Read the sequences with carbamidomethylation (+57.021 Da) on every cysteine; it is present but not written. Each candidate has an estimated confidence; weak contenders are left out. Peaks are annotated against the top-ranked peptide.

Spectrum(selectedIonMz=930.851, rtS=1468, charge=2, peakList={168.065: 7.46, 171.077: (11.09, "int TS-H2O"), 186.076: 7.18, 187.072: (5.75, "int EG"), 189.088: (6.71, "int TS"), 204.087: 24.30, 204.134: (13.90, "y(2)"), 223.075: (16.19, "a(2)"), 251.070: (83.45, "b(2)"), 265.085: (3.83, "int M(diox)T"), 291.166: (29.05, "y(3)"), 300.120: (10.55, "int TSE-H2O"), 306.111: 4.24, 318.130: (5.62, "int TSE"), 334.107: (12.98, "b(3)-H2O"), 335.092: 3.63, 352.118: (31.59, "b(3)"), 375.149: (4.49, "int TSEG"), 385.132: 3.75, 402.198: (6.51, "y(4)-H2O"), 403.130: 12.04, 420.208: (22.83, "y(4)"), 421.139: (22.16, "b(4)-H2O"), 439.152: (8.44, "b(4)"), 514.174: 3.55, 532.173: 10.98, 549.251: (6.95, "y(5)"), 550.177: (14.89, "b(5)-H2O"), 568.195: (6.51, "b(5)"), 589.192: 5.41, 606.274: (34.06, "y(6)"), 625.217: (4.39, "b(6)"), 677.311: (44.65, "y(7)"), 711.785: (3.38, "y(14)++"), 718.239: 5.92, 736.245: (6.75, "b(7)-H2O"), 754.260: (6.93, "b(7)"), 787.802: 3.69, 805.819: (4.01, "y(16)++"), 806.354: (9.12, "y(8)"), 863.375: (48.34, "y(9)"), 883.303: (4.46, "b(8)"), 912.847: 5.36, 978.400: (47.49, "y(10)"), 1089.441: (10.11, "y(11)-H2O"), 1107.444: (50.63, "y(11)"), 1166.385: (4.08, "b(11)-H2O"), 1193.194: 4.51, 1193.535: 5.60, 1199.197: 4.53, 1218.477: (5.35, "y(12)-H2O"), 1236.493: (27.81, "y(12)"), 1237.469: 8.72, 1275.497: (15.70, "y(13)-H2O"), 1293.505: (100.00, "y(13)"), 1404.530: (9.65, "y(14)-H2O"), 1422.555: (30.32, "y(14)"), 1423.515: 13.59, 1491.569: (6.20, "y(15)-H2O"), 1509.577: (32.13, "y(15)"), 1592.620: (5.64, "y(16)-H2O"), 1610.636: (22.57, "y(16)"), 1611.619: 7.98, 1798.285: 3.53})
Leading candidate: SM(diox)TSEGEEDGEAGEESGK, probability 90%
Molecular formula: C69H109N19O39S
Bonds covered: 15 of 17
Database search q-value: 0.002
From protein: Reelin domain-containing protein (RvY_09979, A0A1D1VB89)
Order not shown by the fragments: S1-M2, G17-K18

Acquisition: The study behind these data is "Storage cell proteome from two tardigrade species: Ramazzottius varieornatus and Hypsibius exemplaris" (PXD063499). Organisms in this study: Ramazzottius varieornatus and Hypsibius exemplaris. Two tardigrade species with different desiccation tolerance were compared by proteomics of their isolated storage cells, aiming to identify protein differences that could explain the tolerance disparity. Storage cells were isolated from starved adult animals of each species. Enzyme: trypsin. Fragmentation by HCD; spectra measured on Orbitrap Exploris 480.